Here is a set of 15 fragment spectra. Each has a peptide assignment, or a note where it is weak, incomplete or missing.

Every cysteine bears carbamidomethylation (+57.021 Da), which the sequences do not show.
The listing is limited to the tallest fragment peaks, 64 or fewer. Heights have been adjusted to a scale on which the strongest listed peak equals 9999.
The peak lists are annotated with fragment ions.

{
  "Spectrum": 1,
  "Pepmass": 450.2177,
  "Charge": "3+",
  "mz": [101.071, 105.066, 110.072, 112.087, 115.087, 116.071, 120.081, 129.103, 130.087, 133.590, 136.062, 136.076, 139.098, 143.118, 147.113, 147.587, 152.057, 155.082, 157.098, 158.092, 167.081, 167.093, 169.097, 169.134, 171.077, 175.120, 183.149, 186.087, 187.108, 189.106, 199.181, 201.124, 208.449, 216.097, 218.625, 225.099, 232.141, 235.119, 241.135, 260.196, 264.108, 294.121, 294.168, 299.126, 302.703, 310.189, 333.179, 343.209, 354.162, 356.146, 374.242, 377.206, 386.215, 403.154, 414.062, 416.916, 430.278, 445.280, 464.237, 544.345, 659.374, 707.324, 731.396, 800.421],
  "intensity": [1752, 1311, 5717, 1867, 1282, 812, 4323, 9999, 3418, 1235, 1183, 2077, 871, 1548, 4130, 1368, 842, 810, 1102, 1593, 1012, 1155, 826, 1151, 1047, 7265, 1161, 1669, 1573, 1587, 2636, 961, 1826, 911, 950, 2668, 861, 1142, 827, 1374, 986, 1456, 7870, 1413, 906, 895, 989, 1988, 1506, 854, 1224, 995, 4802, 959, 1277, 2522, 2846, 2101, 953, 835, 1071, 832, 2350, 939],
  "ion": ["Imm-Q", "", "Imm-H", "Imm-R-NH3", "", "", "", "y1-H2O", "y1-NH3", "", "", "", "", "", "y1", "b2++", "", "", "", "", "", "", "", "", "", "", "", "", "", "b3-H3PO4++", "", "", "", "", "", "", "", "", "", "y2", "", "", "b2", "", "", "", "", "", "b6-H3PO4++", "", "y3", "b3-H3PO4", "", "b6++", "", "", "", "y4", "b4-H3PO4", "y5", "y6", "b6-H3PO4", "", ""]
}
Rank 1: RHT[Phospho]SQDVANLK
Chance of being right: 85%
Also possible: RHTS[Phospho]QDVANLK (15%)
Same sequence; the site is what is uncertain.
PTMs: phosphorylation on T3; Calculated mass: 1347.6296 Da; Error: +1.2 ppm; Bonds covered: 7 of 10; Organism: Neurospora crassa

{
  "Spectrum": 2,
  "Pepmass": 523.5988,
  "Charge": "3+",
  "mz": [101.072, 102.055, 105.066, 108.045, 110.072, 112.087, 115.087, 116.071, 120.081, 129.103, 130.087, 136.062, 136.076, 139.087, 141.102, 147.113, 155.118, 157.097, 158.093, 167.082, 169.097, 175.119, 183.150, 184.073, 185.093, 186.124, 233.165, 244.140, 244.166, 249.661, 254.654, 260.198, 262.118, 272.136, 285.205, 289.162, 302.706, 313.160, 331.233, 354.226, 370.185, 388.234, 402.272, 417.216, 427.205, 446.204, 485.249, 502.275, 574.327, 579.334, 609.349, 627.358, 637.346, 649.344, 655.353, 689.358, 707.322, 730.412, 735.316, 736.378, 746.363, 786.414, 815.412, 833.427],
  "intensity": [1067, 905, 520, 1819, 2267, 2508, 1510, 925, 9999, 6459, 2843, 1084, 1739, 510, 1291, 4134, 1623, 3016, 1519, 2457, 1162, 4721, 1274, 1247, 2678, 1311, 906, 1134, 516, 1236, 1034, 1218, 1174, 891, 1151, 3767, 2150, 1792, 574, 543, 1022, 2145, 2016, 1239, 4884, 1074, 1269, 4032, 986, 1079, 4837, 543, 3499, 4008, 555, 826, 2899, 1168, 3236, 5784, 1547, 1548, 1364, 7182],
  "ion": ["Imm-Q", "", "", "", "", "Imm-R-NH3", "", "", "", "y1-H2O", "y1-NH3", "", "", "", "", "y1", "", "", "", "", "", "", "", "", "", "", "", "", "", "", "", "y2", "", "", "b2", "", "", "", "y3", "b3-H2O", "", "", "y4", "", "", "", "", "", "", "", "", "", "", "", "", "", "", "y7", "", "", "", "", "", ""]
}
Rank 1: RKSTAS[Phospho]QDNVAALK
Chance of being right: 35%
Also possible: RKS[Phospho]TASQDNVAALK (35%); RKST[Phospho]ASQDNVAALK (20%)
Same sequence; the site is what is uncertain.
Organism: Neurospora crassa

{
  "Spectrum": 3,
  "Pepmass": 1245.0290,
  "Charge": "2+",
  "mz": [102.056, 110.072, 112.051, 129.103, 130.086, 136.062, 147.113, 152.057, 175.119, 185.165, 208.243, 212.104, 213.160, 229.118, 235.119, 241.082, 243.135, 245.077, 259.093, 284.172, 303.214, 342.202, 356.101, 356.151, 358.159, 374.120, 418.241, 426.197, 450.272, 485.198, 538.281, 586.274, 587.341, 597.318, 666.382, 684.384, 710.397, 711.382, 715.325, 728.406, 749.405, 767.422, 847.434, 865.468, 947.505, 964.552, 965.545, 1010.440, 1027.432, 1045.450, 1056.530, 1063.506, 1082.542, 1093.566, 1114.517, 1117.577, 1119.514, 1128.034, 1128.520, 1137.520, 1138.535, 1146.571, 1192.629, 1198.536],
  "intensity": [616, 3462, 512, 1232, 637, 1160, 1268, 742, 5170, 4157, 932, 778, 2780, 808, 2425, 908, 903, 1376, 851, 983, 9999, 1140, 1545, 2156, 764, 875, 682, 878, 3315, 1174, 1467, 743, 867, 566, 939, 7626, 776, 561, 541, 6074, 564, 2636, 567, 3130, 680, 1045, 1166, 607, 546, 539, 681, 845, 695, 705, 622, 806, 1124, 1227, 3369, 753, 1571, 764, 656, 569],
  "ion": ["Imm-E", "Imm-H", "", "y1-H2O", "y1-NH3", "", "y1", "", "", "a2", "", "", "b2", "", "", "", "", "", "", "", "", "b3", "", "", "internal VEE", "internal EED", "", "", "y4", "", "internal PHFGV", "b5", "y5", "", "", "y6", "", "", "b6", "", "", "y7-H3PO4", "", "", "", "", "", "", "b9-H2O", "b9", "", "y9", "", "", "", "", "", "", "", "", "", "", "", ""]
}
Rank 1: LVEEDENDTITS[Phospho]PTT[Phospho]PHFGVK
Chance of being right: 60%
Also possible: LVEEDENDTIT[Phospho]SPTT[Phospho]PHFGVK (25%); LVEEDENDT[Phospho]ITSPTT[Phospho]PHFGVK (5%)
Same sequence; the site is what is uncertain.
Organism: Neurospora crassa

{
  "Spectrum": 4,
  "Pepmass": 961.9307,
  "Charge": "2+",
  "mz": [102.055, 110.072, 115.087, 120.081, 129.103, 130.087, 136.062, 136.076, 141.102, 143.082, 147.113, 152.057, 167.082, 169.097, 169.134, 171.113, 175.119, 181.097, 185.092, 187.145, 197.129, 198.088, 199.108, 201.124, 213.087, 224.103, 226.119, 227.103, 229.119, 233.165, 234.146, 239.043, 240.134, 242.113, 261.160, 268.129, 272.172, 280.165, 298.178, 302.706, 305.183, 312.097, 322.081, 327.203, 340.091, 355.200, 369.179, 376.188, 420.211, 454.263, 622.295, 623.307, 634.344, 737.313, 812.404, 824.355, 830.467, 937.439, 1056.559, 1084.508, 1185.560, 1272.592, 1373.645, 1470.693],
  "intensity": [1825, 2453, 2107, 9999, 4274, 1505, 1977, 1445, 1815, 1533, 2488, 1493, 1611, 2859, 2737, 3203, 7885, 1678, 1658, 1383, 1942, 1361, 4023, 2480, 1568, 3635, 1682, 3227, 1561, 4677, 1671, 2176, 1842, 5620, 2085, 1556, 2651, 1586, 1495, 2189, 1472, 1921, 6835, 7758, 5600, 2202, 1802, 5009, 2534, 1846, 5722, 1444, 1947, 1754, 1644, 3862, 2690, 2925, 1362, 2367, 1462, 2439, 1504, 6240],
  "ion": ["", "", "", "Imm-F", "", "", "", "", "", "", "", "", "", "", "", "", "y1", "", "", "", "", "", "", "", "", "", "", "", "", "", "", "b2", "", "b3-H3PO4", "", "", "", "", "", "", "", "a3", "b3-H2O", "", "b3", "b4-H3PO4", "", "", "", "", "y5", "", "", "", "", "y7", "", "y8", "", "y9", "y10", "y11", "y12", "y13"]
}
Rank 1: S[Phospho]ATLPTSTFLSDANFDR
Chance of being right: 95%
Also possible: none found
PTMs: phosphorylation on S1; Calculated mass: 1921.8459 Da; Error: +0.5 ppm; Bonds covered: 11 of 16; Organism: Neurospora crassa

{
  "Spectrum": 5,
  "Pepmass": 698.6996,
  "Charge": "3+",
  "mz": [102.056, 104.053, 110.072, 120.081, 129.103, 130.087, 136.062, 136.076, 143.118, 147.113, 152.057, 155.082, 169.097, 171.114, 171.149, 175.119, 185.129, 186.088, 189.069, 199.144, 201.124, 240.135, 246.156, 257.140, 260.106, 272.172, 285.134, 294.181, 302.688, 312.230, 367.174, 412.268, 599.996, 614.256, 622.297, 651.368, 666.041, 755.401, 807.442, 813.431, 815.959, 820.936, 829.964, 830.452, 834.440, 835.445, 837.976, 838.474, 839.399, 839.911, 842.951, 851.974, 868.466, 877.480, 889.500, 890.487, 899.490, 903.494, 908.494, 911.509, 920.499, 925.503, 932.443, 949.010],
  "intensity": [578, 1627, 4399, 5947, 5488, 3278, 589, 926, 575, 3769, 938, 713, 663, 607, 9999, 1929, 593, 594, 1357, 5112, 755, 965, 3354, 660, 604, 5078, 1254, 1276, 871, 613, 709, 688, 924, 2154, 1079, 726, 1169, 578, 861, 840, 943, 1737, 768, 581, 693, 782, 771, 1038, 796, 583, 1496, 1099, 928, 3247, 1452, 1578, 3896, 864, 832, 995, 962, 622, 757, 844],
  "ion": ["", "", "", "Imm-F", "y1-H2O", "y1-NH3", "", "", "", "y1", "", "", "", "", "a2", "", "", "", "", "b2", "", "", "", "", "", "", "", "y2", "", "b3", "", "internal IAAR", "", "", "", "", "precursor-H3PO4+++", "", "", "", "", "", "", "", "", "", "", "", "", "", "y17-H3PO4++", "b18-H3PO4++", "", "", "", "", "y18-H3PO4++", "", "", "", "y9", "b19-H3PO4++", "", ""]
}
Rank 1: VVIAARPTS[Phospho]AQGGRPTSAFK
Chance of being right: 65%
Also possible: VVIAARPT[Phospho]SAQGGRPTSAFK (20%)
Same sequence; the site is what is uncertain.
Organism: Neurospora crassa

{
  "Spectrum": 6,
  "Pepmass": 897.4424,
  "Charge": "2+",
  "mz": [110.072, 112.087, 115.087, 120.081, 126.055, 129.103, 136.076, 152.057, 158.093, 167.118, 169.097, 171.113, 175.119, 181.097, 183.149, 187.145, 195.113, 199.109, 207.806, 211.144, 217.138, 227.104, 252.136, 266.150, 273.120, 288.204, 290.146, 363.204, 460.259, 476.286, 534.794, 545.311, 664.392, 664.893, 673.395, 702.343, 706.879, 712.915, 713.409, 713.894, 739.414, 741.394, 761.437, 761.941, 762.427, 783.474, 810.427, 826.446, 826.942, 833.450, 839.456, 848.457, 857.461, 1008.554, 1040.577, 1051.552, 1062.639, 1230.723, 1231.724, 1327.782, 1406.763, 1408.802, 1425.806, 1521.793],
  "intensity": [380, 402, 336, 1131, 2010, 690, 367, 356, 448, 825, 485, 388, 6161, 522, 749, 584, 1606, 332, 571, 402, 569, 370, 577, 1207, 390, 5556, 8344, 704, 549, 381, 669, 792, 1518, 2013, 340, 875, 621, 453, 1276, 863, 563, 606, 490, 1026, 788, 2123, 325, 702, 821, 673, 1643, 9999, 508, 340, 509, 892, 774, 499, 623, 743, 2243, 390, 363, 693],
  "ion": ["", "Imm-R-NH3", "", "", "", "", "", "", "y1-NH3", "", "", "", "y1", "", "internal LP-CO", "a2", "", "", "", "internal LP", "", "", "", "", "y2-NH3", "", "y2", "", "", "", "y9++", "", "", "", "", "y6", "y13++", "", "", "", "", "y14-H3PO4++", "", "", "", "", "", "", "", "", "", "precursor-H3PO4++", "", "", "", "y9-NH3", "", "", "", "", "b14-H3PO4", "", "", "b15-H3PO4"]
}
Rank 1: TLS[Phospho]GSSLPIRPLSDDR
Chance of being right: 65%
Also possible: T[Phospho]LSGSSLPIRPLSDDR (20%)
Same sequence; the site is what is uncertain.
Organism: Neurospora crassa

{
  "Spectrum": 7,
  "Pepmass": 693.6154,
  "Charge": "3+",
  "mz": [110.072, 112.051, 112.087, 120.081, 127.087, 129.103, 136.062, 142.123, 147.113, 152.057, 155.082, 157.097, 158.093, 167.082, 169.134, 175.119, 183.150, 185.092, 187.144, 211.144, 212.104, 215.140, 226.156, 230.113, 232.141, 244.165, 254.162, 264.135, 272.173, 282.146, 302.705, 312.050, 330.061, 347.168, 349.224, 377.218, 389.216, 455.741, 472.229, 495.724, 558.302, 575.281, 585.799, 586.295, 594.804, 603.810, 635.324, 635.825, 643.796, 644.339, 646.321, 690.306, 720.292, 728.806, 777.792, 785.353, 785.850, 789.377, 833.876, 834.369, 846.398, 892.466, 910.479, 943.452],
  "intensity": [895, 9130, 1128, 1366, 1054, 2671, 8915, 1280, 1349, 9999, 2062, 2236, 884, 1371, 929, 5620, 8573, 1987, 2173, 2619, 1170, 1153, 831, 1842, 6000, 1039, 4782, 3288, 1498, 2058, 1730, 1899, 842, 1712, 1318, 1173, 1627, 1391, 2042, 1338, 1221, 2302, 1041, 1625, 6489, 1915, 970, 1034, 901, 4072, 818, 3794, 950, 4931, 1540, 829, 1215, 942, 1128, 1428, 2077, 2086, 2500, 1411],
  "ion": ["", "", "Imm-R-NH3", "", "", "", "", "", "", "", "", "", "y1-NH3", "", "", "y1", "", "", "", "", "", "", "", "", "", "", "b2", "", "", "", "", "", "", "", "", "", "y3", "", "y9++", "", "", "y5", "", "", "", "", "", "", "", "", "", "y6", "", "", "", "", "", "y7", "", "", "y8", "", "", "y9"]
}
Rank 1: RPSAMS[Phospho]TS[Phospho]TGPGVDADVDR
Chance of being right: 20%
Also possible: RPSAMS[Phospho]T[Phospho]STGPGVDADVDR (15%); RPSAMS[Phospho]TST[Phospho]GPGVDADVDR (10%); RPS[Phospho]AMSTS[Phospho]TGPGVDADVDR (10%)
Same sequence; the site is what is uncertain.

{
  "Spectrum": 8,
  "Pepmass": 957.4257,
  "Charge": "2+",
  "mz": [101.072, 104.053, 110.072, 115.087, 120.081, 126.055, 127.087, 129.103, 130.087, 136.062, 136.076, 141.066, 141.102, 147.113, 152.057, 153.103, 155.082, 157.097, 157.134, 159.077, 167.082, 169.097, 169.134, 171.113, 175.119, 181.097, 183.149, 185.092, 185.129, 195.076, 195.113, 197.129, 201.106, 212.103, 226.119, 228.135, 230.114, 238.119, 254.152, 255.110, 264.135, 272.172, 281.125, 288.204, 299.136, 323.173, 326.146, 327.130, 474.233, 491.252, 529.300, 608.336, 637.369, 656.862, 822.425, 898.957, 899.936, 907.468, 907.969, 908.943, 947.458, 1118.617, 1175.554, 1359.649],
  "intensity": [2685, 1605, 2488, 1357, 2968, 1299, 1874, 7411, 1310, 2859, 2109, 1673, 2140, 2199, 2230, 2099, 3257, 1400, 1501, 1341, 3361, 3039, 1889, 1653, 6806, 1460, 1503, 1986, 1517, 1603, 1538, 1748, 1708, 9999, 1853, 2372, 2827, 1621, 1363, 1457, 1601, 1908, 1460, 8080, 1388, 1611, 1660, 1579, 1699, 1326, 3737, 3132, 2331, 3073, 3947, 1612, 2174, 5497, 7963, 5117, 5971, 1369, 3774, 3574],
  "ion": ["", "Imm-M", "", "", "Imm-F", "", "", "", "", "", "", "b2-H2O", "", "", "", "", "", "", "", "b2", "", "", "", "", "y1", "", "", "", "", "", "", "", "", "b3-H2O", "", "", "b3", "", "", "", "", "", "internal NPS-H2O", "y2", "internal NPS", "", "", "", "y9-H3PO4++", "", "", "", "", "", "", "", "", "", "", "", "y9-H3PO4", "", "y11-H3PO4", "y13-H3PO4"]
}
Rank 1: GTALNPSPMPGSFSS[Phospho]DLR
Chance of being right: 40%
Also possible: GTALNPSPMPGSFS[Phospho]SDLR (35%); GTALNPSPMPGS[Phospho]FSSDLR (15%)
Same sequence; the site is what is uncertain.
Organism: Neurospora crassa

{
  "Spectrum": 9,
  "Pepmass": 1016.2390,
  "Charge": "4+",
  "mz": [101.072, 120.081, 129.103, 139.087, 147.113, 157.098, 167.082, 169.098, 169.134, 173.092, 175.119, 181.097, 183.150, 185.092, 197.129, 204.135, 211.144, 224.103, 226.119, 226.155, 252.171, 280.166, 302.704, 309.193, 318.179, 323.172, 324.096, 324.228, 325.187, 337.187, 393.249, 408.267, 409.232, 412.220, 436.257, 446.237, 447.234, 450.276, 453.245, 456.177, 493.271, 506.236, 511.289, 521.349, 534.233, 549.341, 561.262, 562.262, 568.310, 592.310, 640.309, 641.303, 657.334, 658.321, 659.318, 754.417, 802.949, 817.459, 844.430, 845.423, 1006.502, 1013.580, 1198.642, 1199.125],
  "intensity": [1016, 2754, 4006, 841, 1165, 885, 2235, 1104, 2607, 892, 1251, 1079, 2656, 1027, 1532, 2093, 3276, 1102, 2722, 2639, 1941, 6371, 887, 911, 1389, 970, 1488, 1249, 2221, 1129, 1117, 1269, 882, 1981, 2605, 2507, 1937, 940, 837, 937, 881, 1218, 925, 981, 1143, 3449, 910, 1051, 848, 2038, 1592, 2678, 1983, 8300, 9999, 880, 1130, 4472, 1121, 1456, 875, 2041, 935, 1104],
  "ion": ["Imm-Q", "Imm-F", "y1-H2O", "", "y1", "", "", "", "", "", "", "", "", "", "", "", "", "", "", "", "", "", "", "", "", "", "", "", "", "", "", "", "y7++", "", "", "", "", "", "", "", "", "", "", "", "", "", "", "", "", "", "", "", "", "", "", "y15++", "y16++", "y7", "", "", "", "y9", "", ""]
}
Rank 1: S[Phospho]MSGQSFDDVFGPSLNVPVQSPTPPPAAASPVPQVQAFK
Chance of being right: 20%
Also possible: SMSGQS[Phospho]FDDVFGPSLNVPVQSPTPPPAAASPVPQVQAFK (10%); SMS[Phospho]GQSFDDVFGPSLNVPVQSPTPPPAAASPVPQVQAFK (10%); SMSGQSFDDVFGPSLNVPVQS[Phospho]PTPPPAAASPVPQVQAFK (10%)
Same sequence; the site is what is uncertain.

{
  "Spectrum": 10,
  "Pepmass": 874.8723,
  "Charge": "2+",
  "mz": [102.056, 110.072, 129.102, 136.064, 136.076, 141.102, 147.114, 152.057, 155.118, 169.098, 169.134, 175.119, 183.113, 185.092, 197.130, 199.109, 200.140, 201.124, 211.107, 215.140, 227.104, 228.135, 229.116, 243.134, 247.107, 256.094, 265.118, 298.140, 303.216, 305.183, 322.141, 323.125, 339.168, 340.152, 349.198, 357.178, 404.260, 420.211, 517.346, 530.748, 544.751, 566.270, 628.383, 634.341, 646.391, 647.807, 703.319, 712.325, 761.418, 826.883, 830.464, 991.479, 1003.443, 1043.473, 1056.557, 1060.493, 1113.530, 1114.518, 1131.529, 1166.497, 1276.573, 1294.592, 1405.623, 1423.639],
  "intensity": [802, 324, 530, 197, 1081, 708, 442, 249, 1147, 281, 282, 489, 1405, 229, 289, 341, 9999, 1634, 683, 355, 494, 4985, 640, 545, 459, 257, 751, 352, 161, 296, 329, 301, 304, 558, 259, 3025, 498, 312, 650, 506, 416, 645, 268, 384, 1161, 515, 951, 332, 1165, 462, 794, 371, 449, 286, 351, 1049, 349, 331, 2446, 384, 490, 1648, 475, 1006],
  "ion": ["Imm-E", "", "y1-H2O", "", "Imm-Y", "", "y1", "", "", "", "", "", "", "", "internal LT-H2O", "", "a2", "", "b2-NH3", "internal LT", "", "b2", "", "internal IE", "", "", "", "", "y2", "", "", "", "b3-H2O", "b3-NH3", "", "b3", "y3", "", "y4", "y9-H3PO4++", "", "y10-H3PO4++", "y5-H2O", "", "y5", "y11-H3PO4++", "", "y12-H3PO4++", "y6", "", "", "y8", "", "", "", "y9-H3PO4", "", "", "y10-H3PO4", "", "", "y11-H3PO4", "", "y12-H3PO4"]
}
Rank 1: NIEYAS[Phospho]DDDELTRK
Chance of being right: 99%
Also possible: none found
PTMs: phosphorylation on S6; Calculated mass: 1747.7302 Da; Error: -0.1 ppm; Bonds covered: 9 of 13; Organism: Neurospora crassa

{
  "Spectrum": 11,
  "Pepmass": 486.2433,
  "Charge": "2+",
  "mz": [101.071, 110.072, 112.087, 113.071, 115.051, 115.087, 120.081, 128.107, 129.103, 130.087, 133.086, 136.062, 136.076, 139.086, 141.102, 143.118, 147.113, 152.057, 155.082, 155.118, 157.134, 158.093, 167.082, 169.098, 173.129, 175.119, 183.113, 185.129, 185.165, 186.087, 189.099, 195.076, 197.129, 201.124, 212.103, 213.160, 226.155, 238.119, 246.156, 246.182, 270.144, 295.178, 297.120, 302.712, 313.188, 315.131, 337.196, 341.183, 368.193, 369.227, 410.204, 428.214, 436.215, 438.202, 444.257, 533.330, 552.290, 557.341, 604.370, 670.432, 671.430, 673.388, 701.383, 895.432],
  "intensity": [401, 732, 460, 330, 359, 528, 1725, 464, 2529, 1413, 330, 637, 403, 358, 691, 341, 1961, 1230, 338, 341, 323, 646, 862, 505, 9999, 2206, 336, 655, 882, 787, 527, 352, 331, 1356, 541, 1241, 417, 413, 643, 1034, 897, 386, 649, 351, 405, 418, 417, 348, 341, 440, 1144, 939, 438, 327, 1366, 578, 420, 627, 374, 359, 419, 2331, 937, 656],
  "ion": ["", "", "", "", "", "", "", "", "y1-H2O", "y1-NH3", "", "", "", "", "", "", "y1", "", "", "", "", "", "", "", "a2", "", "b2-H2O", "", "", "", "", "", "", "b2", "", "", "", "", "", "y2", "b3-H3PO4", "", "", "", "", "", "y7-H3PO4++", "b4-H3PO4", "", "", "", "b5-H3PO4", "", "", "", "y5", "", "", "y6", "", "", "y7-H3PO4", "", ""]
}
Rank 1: SLS[Phospho]ASSLVK
Chance of being right: 99%
Also possible: none found
PTMs: phosphorylation on S3; Calculated mass: 970.4736 Da; Error: -1.6 ppm; Bonds covered: 5 of 8; Organism: Neurospora crassa

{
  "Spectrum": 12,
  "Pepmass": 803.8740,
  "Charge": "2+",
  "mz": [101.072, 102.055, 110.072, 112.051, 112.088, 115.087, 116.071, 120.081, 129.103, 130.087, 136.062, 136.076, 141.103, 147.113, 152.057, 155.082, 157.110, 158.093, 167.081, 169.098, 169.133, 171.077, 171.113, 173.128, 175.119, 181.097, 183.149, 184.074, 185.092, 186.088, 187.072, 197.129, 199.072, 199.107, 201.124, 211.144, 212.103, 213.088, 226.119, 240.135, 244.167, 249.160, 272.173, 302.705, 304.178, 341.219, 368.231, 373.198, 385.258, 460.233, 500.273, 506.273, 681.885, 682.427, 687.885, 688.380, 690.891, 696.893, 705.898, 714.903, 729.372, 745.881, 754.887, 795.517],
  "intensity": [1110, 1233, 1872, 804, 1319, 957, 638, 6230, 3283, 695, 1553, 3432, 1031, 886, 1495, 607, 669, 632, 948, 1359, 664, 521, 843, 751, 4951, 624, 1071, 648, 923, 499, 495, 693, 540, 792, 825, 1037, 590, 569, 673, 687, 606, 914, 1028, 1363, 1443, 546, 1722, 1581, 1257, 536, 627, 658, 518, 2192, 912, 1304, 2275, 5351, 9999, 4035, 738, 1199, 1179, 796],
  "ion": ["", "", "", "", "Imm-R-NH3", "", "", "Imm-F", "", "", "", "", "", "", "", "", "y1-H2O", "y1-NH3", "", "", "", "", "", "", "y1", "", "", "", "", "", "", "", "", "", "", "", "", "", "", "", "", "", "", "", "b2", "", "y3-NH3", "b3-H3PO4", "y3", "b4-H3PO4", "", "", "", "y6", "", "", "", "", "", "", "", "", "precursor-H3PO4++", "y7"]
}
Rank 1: RFS[Phospho]SSS[Phospho]LPSLPLR
Chance of being right: 50%
Also possible: RFS[Phospho]SS[Phospho]SLPSLPLR (25%); RFSS[Phospho]SS[Phospho]LPSLPLR (10%); RFSSS[Phospho]S[Phospho]LPSLPLR (5%)
Same sequence; the site is what is uncertain.
Organism: Neurospora crassa

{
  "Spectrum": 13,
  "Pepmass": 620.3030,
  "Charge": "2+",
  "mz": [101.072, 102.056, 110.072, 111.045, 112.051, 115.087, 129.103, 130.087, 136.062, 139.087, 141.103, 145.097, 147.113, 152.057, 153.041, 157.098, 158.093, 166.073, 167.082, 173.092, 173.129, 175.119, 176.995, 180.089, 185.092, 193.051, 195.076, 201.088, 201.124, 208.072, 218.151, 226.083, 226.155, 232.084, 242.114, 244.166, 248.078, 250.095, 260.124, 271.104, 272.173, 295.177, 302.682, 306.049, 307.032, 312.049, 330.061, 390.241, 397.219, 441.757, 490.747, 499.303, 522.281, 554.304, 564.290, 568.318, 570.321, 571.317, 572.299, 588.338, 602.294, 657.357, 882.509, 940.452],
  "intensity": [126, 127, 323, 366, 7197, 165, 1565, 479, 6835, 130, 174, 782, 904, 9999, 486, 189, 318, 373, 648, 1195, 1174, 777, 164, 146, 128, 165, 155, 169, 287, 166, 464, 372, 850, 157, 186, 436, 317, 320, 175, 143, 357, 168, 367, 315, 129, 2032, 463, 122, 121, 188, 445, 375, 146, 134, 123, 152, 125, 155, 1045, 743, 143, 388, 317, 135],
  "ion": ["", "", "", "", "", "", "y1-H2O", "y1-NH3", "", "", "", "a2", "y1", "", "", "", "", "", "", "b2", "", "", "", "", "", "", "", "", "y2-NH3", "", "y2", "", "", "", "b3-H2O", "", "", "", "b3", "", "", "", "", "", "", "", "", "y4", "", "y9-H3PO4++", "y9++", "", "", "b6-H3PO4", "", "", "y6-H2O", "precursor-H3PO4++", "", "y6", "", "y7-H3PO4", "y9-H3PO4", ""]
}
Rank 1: TASPKS[Phospho]PTTAAK
Chance of being right: 90%
Also possible: none found
PTMs: phosphorylation on S6; Calculated mass: 1238.5908 Da; Error: +0.5 ppm; Bonds covered: 6 of 11; Organism: Neurospora crassa

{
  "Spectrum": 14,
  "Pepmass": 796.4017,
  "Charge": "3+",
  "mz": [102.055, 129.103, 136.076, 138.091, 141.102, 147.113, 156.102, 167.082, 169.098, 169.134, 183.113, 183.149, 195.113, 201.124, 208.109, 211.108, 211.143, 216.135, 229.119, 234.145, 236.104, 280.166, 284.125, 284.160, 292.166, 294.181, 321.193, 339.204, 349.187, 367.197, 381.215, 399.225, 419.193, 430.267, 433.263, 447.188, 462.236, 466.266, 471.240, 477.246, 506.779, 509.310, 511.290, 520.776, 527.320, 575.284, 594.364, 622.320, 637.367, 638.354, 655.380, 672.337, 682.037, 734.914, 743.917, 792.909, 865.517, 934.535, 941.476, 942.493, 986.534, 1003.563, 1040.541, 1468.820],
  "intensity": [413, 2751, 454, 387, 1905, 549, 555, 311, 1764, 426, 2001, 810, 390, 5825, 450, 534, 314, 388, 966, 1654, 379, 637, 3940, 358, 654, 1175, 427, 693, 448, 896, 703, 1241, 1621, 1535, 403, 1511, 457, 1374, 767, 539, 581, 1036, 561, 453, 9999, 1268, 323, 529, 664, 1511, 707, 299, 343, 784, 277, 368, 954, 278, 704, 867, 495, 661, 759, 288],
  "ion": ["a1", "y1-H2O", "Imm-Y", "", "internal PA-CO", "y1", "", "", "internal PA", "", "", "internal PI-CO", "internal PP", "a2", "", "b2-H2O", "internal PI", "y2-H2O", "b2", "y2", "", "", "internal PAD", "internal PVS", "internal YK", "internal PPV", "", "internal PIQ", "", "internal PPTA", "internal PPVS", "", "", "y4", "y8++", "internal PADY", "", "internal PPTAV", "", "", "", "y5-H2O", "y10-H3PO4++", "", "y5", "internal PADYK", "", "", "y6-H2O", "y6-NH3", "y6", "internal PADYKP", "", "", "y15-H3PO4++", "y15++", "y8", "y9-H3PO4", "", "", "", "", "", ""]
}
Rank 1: EVPADYKPPTAVSS[Phospho]PIQPPVSK
Chance of being right: 55%
Also possible: EVPADYKPPTAVS[Phospho]SPIQPPVSK (35%)
Same sequence; the site is what is uncertain.
Organism: Neurospora crassa

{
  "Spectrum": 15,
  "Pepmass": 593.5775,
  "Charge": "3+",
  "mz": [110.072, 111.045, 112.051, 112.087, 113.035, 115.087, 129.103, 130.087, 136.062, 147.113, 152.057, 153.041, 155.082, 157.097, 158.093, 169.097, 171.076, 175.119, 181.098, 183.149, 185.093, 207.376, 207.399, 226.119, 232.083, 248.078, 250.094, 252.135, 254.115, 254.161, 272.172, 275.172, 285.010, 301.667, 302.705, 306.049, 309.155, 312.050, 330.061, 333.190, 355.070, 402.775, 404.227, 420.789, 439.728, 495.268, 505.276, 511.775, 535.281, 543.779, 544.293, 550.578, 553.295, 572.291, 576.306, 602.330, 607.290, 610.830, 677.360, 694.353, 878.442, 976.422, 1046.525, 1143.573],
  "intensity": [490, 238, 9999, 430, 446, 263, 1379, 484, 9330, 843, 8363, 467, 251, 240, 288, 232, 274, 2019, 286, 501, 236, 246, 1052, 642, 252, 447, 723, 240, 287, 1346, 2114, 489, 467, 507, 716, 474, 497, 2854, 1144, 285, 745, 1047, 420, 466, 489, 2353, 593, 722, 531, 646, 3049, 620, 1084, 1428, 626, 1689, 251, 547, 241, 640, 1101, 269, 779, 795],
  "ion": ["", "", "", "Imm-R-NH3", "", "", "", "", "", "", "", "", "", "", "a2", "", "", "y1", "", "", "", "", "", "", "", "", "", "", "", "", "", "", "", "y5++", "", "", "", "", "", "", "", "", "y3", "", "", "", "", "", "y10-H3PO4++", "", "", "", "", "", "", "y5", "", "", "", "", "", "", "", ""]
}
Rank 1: NAQS[Phospho]MSS[Phospho]LPTTPTQR
Chance of being right: 55%
Also possible: NAQS[Phospho]MS[Phospho]SLPTTPTQR (20%); NAQSMS[Phospho]S[Phospho]LPTTPTQR (5%)
Same sequence; the site is what is uncertain.
Organism: Neurospora crassa

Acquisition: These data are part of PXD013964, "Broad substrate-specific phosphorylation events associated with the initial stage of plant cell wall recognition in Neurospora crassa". Species of origin: Neurospora crassa. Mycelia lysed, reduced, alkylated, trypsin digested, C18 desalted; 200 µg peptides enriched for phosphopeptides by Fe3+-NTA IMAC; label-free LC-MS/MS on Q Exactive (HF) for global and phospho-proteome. Digestion enzyme: trypsin.